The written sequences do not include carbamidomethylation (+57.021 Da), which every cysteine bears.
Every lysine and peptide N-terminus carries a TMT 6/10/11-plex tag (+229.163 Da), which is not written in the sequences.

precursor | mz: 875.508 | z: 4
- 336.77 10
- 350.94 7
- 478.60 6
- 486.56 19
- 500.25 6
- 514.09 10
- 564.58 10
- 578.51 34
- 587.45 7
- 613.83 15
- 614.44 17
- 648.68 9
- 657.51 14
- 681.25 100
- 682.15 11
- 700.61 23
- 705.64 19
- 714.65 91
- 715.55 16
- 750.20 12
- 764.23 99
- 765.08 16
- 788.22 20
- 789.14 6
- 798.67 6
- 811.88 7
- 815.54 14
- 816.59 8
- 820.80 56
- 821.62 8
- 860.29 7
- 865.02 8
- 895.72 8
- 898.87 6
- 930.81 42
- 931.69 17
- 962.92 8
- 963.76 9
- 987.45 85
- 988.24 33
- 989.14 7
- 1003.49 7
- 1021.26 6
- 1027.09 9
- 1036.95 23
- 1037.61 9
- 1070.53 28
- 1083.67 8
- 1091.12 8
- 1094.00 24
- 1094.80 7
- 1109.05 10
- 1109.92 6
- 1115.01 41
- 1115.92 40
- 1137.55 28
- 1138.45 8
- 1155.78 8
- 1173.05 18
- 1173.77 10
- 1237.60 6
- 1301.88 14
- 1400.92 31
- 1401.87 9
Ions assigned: 350.94 is b2++; 478.60 is b5++; 486.56 is y8++; 514.09 is b6++; 578.51 is b7++; 587.45 is b1+; 613.83 is b8++; 657.51 is b9++; 681.25 is y11++; 700.61 is b2+; 714.65 is b10++; 764.23 is b11++; 788.22 is y13++; 815.54 is y7+; 816.59 is y7+ isotope; 820.80 is b12++; 895.72 is b21+++ or y25-H2O+++; 930.81 is y16++; 962.92 is b15++; 987.45 is y17++; 1027.09 is b25+++; 1036.95 is y18++; 1083.67 is y9-NH3+; 1094.00 is y19++; 1109.05 is b27+++; 1137.55 is y20++ or b7-H2O+; 1155.78 is b7+; 1173.05 is y21++; 1237.60 is y22++
Plausible peptides:
#1 KIPTGAEASNVLVGEVDFLERPIIAFVR, probability 0.99
Mods: only the fixed ones
Calculated mass: 3498.0016 Da
Cleavages seen: 16 of 27
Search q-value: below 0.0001
Taxon: Homo sapiens
Observed mass: 3498.003 Da
Residues whose order the peaks leave open: P3-G5, V13-E15, V16-D17, F18-E20, P22-A25, F26-V27

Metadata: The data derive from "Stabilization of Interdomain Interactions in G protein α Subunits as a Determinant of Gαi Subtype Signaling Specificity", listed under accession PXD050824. Organism of origin: Homo sapiens. Proteolysis was carried out with trypsin. Setup: Orbitrap Fusion, CID. Fragment tolerance: 0.5 m/z.